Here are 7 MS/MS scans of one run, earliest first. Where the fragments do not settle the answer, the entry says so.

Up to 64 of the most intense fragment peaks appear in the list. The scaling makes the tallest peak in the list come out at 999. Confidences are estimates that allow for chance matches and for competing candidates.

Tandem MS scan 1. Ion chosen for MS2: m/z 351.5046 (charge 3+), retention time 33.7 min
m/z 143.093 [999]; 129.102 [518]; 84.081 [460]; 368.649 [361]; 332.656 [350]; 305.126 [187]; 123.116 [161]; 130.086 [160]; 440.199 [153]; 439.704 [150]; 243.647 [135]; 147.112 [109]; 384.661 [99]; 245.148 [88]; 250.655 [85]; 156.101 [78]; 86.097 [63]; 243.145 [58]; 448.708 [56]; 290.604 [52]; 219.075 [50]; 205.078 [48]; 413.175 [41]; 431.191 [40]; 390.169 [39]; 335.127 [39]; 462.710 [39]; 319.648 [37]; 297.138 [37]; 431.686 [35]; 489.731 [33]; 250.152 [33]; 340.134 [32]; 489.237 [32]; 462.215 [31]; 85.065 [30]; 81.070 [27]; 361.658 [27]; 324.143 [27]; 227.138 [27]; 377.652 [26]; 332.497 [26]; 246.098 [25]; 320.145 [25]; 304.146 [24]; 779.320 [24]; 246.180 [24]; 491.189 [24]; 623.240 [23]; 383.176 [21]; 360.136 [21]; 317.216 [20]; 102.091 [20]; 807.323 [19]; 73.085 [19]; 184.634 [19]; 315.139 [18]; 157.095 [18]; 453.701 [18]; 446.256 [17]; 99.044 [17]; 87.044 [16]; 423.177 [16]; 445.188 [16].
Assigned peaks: no assignments
Top candidate: unknown

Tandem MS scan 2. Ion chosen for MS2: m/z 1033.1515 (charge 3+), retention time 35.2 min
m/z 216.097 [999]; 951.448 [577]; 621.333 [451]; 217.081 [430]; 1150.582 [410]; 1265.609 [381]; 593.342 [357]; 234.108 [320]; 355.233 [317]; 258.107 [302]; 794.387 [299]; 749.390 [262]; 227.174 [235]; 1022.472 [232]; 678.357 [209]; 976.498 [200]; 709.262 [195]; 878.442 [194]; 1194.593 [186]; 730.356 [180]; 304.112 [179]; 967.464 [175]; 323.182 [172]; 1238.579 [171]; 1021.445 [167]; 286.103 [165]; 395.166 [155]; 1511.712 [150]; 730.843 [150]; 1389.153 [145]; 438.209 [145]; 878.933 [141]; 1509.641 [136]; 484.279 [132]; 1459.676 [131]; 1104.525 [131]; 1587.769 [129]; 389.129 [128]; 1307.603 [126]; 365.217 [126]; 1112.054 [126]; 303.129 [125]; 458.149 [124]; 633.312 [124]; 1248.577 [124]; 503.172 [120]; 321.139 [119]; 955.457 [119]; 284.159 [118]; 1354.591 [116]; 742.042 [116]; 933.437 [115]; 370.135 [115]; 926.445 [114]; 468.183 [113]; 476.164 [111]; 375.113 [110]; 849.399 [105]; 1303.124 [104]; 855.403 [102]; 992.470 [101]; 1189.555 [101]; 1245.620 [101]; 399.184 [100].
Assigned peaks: y2-H2O at 216.097, y2-NH3 at 217.081, b2 at 227.174, y2 at 234.108, int QE at 258.107, int PVS at 284.159, y3-H2O at 303.129, y3-NH3 at 304.112, y3 at 321.139, int GHK at 323.182, b3 at 355.233, int PAPV at 365.217, int DGDS at 375.113, int TDGD at 389.129, int QEH at 395.166, int KN(+0.98)GH at 438.209, y5-NH3 at 476.164, b4 at 484.279, a5 at 593.342, b5 at 621.333, b12++ at 633.312, b6 at 678.357, y7 at 709.262, b14++ at 730.356, b7 at 749.390, b15++ at 794.387, b17++ at 878.442, b9-H2O at 933.437, b9 at 951.448, b19++ at 976.498, b10 at 1022.472, b22-H2O++ at 1112.054, b11 at 1150.582, b23++ at 1194.593, y25++ at 1238.579, b12-NH3 at 1248.577, b12 at 1265.609, b14 at 1459.676, y15 at 1509.641, b15 at 1587.769
Top candidate: LIQEHGASDAKN(+0.98)GHKPAPVSTTFTDGDSQS with an M+1 precursor
Est. probability: 90%
Could also be: nothing close

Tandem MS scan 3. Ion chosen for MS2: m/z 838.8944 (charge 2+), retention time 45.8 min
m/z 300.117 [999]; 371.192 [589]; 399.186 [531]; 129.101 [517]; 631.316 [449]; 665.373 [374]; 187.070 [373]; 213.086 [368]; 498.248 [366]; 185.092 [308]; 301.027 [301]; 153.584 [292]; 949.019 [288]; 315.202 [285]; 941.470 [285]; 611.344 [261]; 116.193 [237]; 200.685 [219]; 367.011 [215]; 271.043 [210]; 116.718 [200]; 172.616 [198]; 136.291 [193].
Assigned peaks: y1-H2O at 129.101, b2 at 185.092, b3 at 300.117, a4 at 371.192, b4 at 399.186, b5 at 498.248, b6 at 611.344, y5 at 631.316
Top candidate: SPDVVIC(+57.02)DGTPQQMK with an M+2 precursor
Est. probability: 90%
Could also be: nothing close

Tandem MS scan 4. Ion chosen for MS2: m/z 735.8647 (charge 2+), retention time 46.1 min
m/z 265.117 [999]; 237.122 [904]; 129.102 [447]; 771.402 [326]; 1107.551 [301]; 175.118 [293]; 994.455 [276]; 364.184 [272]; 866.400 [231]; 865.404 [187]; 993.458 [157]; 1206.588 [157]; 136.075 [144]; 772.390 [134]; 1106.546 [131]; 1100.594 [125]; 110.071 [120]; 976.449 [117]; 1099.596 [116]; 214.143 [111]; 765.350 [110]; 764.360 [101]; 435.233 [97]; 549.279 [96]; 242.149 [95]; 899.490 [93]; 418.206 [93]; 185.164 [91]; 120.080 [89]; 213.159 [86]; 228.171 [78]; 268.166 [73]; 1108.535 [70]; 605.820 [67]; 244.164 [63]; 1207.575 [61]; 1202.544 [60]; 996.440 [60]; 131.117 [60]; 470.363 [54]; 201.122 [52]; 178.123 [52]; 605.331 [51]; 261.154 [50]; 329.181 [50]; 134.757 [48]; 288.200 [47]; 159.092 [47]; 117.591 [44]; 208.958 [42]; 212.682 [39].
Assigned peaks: imm(Y) at 136.075, y1 at 175.118, int VL-CO at 185.164, int VL at 213.159, a2 at 237.122, int LQ at 242.149, b2 at 265.117, b3 at 364.184, y3-NH3 at 418.206, y3 at 435.233, y4 at 549.279, b5 at 605.331, y6 at 765.350, y7 at 866.400, y8-H2O at 976.449, y8 at 994.455, y9 at 1107.551, y10 at 1206.588
Top candidate: TYVLQTSQ(+0.98)NPYR
Est. probability: 65%
Could also be: TYVLQTSQN(+0.98)PYR - 20%; TYVLQ(+0.98)TSQNPYR - 10%

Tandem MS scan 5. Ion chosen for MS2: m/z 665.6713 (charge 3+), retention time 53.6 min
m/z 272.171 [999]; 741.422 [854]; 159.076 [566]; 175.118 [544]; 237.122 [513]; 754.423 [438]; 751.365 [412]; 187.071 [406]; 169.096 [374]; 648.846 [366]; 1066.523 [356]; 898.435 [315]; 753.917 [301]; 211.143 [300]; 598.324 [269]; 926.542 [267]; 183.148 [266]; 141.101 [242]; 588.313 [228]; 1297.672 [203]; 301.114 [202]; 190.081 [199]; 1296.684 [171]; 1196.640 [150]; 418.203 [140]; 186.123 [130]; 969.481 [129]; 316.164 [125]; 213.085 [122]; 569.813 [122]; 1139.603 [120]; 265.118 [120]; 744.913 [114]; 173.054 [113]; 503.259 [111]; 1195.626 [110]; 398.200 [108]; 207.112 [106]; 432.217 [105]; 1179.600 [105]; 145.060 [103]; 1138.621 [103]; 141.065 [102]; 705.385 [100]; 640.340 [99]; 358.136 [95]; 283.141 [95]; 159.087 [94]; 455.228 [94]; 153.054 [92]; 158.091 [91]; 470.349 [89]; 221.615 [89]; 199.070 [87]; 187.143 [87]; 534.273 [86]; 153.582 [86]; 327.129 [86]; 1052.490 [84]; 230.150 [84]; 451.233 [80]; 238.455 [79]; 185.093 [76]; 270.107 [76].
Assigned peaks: y1-NH3 at 158.091, a2 at 159.076, y1 at 175.118, b2 at 187.071, int GPD at 270.107, b3 at 301.114, int GPDG at 327.129, b4 at 358.136, int PDGK at 398.200, y4 at 418.203, y11++ at 569.813, y12++ at 598.324, y13-NH3++ at 640.340, y13++ at 648.846, y14++ at 705.385, y7 at 741.422, y15-H2O++ at 744.913, y15++ at 753.917, y15++ iso1 at 754.423, y9 at 926.542, y11 at 1138.621, y12 at 1195.626, y13 at 1296.684
Top candidate: DANGQ(+0.98)PLTGPDGKPLLGGER with an M+2 precursor
Est. probability: 60%
Could also be: DAN(+0.98)GQPLTGPDGKPLLGGER with an M+2 precursor - 20%; DANGQPLTGPDGKPLLGGER with an M+3 precursor - 10%

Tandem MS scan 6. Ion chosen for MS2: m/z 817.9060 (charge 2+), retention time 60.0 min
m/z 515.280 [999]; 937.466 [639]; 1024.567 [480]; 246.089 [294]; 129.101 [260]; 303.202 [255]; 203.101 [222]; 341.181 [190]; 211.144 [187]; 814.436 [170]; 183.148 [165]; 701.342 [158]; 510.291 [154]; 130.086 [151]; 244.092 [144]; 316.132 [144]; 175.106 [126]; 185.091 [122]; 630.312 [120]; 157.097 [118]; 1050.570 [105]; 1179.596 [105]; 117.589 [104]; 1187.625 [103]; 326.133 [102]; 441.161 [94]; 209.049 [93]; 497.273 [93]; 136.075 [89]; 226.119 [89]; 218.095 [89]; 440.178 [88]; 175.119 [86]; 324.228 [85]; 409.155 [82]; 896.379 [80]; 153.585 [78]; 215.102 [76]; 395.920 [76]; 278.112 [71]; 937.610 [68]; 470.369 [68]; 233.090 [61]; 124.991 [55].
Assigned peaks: y1-H2O at 129.101, y1-NH3 at 130.086, imm(Y) at 136.075, a2 at 175.106, int PI-CO at 183.148, b2-H2O at 185.091, b2 at 203.101, int PI at 211.144, int MN-CO at 218.095, int MN at 246.089, int NY at 278.112, y2 at 303.202, b3-H2O at 316.132, int PII at 324.228, int MNY at 409.155, y4-H2O at 497.273, int PIIAD at 510.291, y4 at 515.280, y5 at 630.312, y6 at 701.342, y7 at 814.436, y9 at 1024.567, y10 at 1187.625
Top candidate: TTMNYPIIADPDK(+27.99)K
Est. probability: 85%
Could also be: something else - 15%

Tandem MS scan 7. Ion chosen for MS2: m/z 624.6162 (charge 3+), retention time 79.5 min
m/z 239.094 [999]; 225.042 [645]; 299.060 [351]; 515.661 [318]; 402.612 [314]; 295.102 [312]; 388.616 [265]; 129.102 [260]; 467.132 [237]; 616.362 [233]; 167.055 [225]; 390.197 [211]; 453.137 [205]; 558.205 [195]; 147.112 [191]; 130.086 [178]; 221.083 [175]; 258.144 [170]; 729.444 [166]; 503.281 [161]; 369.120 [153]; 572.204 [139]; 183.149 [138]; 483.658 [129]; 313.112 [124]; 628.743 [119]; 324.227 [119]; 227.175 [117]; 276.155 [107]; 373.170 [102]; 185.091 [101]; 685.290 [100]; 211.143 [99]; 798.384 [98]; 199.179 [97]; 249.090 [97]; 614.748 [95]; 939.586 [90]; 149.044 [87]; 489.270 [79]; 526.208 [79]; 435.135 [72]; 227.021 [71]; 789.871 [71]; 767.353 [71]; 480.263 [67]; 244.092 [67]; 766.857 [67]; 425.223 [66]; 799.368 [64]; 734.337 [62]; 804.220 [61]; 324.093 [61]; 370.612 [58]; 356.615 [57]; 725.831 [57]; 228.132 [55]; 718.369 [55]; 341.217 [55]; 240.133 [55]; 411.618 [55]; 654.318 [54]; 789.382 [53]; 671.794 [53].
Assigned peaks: no assignments
Top candidate: no reliable match

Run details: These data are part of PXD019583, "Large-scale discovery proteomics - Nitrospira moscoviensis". Organism of origin: Nitrospira moscoviensis. Sample conditions: run type: fraction series; strain: M-1; genome: NZ_CP011801.1; material: cells; medium: NOB mineral salts medium with nitrite; setting: membrane bioreactor, steady state; extract: soluble protein fraction, high pH reversed-phase fractionated; fraction: high pH fraction 3. The peptides result from digestion with trypsin. Acquired on Q Exactive.